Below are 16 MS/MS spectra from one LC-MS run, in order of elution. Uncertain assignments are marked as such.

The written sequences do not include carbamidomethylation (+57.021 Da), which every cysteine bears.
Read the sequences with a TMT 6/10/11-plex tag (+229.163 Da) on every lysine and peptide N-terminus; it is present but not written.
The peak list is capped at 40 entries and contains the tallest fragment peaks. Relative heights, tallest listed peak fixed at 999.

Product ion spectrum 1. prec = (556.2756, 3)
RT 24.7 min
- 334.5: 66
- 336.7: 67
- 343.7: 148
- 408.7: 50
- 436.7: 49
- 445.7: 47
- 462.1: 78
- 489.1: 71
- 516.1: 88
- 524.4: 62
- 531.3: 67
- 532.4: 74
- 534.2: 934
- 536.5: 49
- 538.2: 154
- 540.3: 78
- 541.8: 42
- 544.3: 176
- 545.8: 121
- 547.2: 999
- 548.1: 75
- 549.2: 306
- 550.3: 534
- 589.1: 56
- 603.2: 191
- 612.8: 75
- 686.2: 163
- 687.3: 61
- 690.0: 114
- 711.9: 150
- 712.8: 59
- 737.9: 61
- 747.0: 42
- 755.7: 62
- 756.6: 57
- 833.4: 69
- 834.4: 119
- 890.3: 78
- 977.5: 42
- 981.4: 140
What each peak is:
462.1  y3 +WTR
549.2  y4 +S
686.2  y5 +H
343.7  y5++
833.4  y6 +F
890.3  y7 +G
445.7  y7++
489.1  y8++ +S
516.1  b4
834.4  b8
981.4  b9 +F
747.0  b13++
603.2  b5 or b11++
550.3  precursor-H2O+++
Peptide call: SAAGSSSGFHSWTR (confidence 99%)
PTMs: only the fixed ones
Cleavages seen: 8 of 13
Protein's organism: Homo sapiens

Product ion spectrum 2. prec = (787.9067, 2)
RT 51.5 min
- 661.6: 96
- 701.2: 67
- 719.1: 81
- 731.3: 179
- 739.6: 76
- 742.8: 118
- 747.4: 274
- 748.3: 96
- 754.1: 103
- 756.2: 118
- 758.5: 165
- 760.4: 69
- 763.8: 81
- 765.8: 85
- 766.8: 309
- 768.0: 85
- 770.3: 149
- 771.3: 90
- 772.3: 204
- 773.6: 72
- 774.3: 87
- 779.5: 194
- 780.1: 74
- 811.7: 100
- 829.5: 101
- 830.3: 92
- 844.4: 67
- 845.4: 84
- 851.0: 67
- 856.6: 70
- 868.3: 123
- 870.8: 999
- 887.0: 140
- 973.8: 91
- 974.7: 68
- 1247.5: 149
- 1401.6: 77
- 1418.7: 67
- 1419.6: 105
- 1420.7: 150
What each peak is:
844.4  y6
731.3  b4
868.3  b5 +H
Peptide call: VCIEHHTFFR (confidence 90%)
PTMs: only the fixed ones
Cleavages seen: 2 of 9
Protein's organism: Homo sapiens

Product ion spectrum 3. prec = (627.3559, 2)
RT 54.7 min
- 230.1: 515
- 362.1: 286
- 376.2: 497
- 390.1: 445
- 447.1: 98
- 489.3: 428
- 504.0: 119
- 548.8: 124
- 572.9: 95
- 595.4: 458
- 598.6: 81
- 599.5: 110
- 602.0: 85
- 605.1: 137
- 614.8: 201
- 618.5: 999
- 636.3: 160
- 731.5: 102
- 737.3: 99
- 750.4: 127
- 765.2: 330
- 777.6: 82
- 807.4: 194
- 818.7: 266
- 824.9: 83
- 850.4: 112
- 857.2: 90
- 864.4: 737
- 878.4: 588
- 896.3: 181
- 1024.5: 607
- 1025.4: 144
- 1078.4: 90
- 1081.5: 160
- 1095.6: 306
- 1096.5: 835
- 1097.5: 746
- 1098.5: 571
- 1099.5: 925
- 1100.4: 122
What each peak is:
376.2  y1 +K
489.3  y2 +L
636.3  y3 +F
750.4  y4 +N
807.4  y5 +G
864.4  y6 +G
390.1  b1 +C
447.1  b2 +G
504.0  b3 +G
765.2  b5 +NF
878.4  b6 +L
362.1  a1
737.3  a5
850.4  a6
618.5  precursor-H2O++
Peptide call: CGGNFLK (confidence 99%)
PTMs: only the fixed ones
Cleavages seen: 6 of 6
Protein's organism: Homo sapiens

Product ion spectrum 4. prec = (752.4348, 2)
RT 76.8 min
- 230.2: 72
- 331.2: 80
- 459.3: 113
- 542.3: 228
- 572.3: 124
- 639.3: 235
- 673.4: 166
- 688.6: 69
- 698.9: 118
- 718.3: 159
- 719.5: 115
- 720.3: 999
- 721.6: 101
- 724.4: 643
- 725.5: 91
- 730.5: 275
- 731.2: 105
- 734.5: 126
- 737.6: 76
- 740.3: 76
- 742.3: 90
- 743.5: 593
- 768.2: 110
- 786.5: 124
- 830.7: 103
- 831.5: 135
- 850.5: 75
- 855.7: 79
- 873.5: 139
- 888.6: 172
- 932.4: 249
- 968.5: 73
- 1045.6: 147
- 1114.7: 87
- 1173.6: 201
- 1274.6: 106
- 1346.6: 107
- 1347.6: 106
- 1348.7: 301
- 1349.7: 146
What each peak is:
718.3  y6
831.5  y7 +I
932.4  y8 +T
1045.6  y9 +L
1173.6  y10 +Q
331.2  b1 +T
459.3  b2 +Q
572.3  b3 +L
673.4  b4 +T
786.5  b5 +I
873.5  b6 +S
1114.7  b8 +IQ
855.7  b6-H2O
968.5  b7-H2O
743.5  precursor-H2O++
Peptide call: TQLTISIQNTR (confidence 99%)
PTMs: only the fixed ones
Cleavages seen: 7 of 10
Protein's organism: Homo sapiens

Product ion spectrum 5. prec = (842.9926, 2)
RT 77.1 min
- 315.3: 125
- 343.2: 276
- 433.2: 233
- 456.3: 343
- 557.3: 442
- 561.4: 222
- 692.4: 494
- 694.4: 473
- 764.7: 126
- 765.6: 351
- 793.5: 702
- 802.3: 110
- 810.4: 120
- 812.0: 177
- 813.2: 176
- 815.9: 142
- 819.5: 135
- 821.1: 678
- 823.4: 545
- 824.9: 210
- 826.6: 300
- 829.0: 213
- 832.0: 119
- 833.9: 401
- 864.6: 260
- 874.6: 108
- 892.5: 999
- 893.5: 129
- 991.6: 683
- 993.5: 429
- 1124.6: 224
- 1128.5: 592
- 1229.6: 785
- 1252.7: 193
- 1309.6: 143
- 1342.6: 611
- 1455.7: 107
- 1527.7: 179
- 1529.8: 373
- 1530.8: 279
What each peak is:
433.2  y2 +GK
561.4  y3 +Q
692.4  y4 +M
892.5  y6 +AE
991.6  y7 +V
1128.5  y8 +H
1229.6  y9 +T
1342.6  y10 +L
343.2  b1 +I
456.3  b2 +L
557.3  b3 +T
694.4  b4 +H
793.5  b5 +V
864.6  b6 +A
993.5  b7 +E
1124.6  b8 +M
1252.7  b9 +Q
1309.6  b10 +G
315.3  a1
833.9  precursor-H2O++
893.5  y6 isotope
Peptide call: ILTHVAEMQGK (confidence 99%)
PTMs: only the fixed ones
Cleavages seen: 10 of 10
Protein's organism: Homo sapiens

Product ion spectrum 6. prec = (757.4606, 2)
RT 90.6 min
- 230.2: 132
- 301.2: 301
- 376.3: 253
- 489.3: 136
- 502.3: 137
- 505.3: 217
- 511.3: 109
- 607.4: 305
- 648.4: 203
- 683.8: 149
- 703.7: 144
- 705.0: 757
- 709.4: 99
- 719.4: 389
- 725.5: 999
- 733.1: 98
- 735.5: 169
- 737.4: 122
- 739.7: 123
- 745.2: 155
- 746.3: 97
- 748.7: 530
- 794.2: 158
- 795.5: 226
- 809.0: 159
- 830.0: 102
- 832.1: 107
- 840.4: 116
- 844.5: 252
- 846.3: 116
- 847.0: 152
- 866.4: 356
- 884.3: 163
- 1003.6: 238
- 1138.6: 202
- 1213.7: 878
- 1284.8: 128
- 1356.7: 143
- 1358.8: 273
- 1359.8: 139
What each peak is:
376.3  y1 +K
505.3  y2 +E
719.4  y4 +TI
866.4  y5 +F
1003.6  y6 +H
502.3  y6++
1213.7  y8 +PI
607.4  y8++
301.2  b1 +A
511.3  b3 +PI
648.4  b4 +H
795.5  b5 +F
1138.6  b8 +TIE
748.7  precursor-H2O++
Peptide call: APIHFTIEK (confidence 99%)
PTMs: only the fixed ones
Cleavages seen: 6 of 8
Protein's organism: Homo sapiens

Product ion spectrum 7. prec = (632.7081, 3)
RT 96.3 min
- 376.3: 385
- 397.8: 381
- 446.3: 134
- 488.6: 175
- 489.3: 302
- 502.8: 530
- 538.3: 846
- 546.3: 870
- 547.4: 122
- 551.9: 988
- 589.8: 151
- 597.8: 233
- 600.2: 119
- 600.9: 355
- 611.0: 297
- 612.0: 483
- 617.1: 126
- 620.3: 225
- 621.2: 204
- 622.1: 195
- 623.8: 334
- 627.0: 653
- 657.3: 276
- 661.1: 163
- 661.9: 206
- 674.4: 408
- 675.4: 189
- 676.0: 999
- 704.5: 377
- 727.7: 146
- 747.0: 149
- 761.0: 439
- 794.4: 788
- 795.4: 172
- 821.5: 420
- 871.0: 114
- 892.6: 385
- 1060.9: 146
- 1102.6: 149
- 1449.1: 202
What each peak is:
376.3  y1 +K
489.3  y2 +L
546.3  y3 +G
674.4  y4 +Q
821.5  y5 +F
892.6  y6 +A
1102.6  y8 +PL
551.9  y8++
620.3  y9++ +H
657.3  b4
794.4  b5 +H
397.8  b5++
446.3  b6++ +P
502.8  b7++ +L
538.3  b8++ +A
612.0  b9++ +F
676.0  b10++ +Q
704.5  b11++ +G
761.0  b12++ +L
627.0  precursor-H2O+++
547.4  y3 isotope
675.4  y4 isotope
795.4  b5 isotope
Peptide call: EQGIHPLAFQGLK (confidence 99%)
PTMs: only the fixed ones
Cleavages seen: 9 of 12
Protein's organism: Homo sapiens

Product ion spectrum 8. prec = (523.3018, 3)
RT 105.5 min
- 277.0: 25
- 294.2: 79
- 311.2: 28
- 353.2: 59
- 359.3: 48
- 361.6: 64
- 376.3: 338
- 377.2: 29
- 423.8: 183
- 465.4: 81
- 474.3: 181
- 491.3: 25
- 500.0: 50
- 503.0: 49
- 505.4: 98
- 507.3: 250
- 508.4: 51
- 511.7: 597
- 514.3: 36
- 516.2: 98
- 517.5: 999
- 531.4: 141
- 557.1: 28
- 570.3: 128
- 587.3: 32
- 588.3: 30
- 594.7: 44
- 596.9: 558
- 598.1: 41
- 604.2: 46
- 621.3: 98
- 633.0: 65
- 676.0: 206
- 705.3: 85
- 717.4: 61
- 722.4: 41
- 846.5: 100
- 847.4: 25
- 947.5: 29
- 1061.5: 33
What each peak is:
376.3  y1 +K
507.3  y2 +M
621.3  y3 +N
311.2  y3++
722.4  y4 +T
361.6  y4++
500.0  y6++ +FE
570.3  b3 +LVQ
717.4  b4 +F
846.5  b5 +E
423.8  b5++
947.5  b6 +T
474.3  b6++
1061.5  b7 +N
531.4  b7++
596.9  b8++ +M
705.3  y4-NH3
465.4  b6-H2O++
517.5  precursor-H2O+++
377.2  y1 isotope
508.4  y2 isotope
847.4  b5 isotope
Peptide call: LVQFETNMK (confidence 99%)
PTMs: only the fixed ones
Cleavages seen: 6 of 8
Protein's organism: Homo sapiens

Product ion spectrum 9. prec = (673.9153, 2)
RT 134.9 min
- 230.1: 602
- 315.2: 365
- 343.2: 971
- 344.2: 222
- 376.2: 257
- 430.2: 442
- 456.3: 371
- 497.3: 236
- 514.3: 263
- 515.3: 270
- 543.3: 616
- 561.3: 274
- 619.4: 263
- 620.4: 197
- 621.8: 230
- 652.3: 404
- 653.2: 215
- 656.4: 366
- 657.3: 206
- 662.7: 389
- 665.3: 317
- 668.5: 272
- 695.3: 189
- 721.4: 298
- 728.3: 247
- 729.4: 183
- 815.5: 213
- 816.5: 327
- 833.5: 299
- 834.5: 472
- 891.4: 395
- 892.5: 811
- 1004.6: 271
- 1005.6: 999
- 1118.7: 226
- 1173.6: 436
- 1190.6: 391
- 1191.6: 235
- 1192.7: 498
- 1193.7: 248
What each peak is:
514.3  y4
728.3  y6 +TL
891.4  y7 +Y
1004.6  y8 +I
343.2  b1 +L
456.3  b2 +I
619.4  b3 +Y
833.5  b5 +TL
497.3  y4-NH3
815.5  b5-H2O
315.2  a1
665.3  precursor-H2O++
Peptide call: LIYTLPLER (confidence 98%)
PTMs: only the fixed ones
Cleavages seen: 4 of 8
Protein's organism: Homo sapiens

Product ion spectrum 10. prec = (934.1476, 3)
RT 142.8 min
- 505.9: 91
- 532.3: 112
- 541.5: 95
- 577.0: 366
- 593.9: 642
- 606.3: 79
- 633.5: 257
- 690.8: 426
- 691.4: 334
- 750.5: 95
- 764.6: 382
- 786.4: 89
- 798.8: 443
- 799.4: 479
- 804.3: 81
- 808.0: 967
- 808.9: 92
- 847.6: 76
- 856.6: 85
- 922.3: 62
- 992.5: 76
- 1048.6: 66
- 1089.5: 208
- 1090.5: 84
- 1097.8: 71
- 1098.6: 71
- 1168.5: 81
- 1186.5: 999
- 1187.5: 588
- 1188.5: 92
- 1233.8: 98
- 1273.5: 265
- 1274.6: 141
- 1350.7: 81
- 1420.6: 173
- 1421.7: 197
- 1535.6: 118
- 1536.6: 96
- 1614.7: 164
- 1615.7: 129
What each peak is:
606.3  y5
1089.5  y10
1186.5  y11 +P
593.9  y11++
1273.5  y12 +S
1420.6  y13 +F
1535.6  y14 +D
786.4  b5
505.9  b7++ +HS
541.5  b8++ +A
577.0  b9++ +A
633.5  b10++ +L
690.8  b11++ +D
764.6  b12++ +F
1614.7  b13 +S
808.0  b13++
856.6  b14++ +P
1048.6  b18++
1097.8  b19++ +V
1233.8  b22++ +SAL
798.8  b13-H2O++
847.6  b14-H2O++
1090.5  y10 isotope
1187.5  y11 isotope
1274.6  y12 isotope
1536.6  y14 isotope
1615.7  b13 isotope
Peptide call: APFQLHSAALDFSPPGTEVSALCR (confidence 99%)
PTMs: only the fixed ones
Cleavages seen: 12 of 23
Protein's organism: Homo sapiens

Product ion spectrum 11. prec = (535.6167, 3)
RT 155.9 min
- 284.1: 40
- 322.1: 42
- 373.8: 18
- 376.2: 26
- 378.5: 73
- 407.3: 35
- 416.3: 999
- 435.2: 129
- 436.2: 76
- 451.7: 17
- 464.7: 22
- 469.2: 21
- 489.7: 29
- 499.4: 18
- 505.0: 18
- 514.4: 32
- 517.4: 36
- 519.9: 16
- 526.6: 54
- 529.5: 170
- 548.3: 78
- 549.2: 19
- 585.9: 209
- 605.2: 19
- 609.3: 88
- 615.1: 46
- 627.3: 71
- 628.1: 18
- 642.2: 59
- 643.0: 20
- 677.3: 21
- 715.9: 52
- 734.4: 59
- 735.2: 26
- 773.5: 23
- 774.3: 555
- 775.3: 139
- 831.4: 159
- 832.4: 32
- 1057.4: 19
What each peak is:
322.1  y2 +M[+15.9949]R
435.2  y3 +L
548.3  y4 +L
677.3  y5 +E
734.4  y6 +G
831.4  y7 +P
416.3  y7++
489.7  y8++ +F
627.3  b3 +YFS
774.3  b4 +F
464.7  b6++ +PG
1057.4  b7 +E
585.9  b8++ +L
642.2  b9++ +L
715.9  b10++ +M[+15.9949]
407.3  y7-H2O++
609.3  b3-H2O
549.2  y4 isotope
628.1  b3 isotope
735.2  y6 isotope
775.3  b4 isotope
832.4  y7 isotope
Peptide call: YFSFPGELLM[+15.9949]R (confidence 99%)
PTMs: oxidation on M10
Cleavages seen: 8 of 10

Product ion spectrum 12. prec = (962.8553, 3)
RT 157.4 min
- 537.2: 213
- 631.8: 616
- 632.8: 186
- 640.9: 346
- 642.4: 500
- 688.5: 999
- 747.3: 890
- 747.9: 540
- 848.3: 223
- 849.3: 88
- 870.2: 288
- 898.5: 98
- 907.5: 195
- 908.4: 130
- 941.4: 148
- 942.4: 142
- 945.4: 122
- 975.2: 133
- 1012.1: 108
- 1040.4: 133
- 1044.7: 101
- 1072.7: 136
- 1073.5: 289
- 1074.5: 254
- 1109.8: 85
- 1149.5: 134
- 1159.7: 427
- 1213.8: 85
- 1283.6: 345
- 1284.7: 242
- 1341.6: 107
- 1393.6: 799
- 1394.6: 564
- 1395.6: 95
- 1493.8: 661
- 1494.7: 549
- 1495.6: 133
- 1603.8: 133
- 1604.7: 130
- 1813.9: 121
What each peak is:
848.3  y5
1073.5  y7 +PQ
537.2  y7++
1283.6  y9 +PL
642.4  y9++
1493.8  y11 +PL
747.3  y11++
1040.4  y17++
907.5  b6
640.9  b10++
1393.6  b11 +I
1603.8  b13 +PL
1813.9  b15 +PL
688.5  b11-H2O++
898.5  b15-H2O++
849.3  y5 isotope
908.4  b6 isotope
1284.7  y9 isotope
1394.6  b11 isotope
1494.7  y11 isotope
1604.7  b13 isotope
Peptide call: SEFSQVASNTIPLPLPQPNTCK (confidence 90%)
PTMs: only the fixed ones
Cleavages seen: 7 of 21
Protein's organism: Homo sapiens

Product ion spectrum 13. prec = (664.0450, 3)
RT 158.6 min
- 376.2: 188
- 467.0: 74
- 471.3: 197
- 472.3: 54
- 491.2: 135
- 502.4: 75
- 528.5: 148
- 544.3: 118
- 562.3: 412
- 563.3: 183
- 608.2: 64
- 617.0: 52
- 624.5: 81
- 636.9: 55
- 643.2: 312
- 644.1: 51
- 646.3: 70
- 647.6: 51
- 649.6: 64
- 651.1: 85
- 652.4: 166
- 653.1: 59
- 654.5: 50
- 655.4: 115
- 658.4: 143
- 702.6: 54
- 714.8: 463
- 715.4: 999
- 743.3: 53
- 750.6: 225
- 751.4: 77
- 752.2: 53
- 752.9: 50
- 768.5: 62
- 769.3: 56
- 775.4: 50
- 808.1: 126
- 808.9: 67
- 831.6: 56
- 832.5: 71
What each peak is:
376.2  y1 +K
491.2  y2 +D
562.3  y3 +A
775.4  y5 +NV
655.4  y10++
471.3  b3 +AAV
528.5  b9++
714.8  b12++ +CNV
750.6  b13++ +A
808.1  b14++ +D
544.3  y3-H2O
658.4  precursor-H2O+++
472.3  b3 isotope
563.3  y3 isotope
Peptide call: AAVPLGGFLCNVADK (confidence 90%)
PTMs: only the fixed ones
Cleavages seen: 7 of 14
Protein's organism: Homo sapiens

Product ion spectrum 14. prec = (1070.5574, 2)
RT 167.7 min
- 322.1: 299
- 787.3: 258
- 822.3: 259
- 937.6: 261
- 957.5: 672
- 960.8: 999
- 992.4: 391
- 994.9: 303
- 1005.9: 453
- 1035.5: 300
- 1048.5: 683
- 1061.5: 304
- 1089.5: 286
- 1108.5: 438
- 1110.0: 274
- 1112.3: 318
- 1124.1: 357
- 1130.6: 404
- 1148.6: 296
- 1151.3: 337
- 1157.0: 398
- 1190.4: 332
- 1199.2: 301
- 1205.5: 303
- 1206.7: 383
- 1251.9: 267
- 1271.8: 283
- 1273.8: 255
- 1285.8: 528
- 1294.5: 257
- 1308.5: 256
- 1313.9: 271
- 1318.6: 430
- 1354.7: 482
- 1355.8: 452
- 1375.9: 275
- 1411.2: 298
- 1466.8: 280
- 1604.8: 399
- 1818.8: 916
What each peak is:
322.1  y2 +FR
822.3  y7
992.4  y9 +GI
1466.8  y13
787.3  b5
1035.5  b7 +FT
1148.6  b8 +I
1205.5  b9 +G
1318.6  b10 +I
1375.9  b11 +G
1604.8  b13 +ND
1818.8  b15 +VD
1130.6  b8-H2O
1061.5  precursor-H2O++
Peptide call: GQVCIFTIGIGNDVDFR (confidence 99%)
PTMs: only the fixed ones
Cleavages seen: 9 of 16
Protein's organism: Homo sapiens

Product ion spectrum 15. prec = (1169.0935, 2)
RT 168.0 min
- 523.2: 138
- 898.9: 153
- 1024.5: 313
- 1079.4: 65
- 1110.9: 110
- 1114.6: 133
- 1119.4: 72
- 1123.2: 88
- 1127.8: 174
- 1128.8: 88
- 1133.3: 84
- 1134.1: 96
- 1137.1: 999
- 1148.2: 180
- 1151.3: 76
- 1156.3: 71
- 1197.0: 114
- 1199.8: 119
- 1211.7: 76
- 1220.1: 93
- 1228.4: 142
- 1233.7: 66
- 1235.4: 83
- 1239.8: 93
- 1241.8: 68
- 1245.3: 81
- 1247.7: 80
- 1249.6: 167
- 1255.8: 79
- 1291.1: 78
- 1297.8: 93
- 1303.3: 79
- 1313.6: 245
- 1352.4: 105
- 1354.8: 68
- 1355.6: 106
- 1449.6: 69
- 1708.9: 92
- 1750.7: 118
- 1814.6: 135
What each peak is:
523.2  y2 +FK
1313.6  y9
1024.5  b7
1814.6  b14
Peptide call: FCTTGIDGAM[+15.9949]TIWDFK (confidence 60%) / another sequence or form (confidence 40%)

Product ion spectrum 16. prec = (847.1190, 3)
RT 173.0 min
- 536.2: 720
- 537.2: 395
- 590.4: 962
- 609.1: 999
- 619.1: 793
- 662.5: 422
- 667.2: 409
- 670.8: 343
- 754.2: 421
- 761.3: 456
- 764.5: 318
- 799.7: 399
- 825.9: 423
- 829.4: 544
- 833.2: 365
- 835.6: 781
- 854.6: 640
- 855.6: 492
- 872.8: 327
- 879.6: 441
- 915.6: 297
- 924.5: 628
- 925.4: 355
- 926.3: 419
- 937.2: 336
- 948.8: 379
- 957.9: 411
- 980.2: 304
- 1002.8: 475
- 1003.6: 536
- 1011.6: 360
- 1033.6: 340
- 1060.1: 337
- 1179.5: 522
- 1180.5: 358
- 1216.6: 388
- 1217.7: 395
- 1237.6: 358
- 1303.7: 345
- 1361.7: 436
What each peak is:
536.2  y2 +CK
667.2  y3 +M
924.5  y5 +EQ
1179.5  y8 +PSA
619.1  y9++ +G
662.5  y10++ +S
799.7  y12++ +QF
1216.6  b9
609.1  b9++
1303.7  b10 +S
872.8  b15++
937.2  b16++ +Q
925.4  y5 isotope
1180.5  y8 isotope
Peptide call: LGDLLISQFSGPSAEQMCK (confidence 90%)
PTMs: only the fixed ones
Cleavages seen: 8 of 18
Protein's organism: Homo sapiens

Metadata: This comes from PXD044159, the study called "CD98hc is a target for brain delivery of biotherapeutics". The specimen is from Homo sapiens. The digest was prepared with trypsin. The fragmentation method was CID, and the measurements were made on Orbitrap Fusion. Fragment m/z values are accurate only to about 0.5.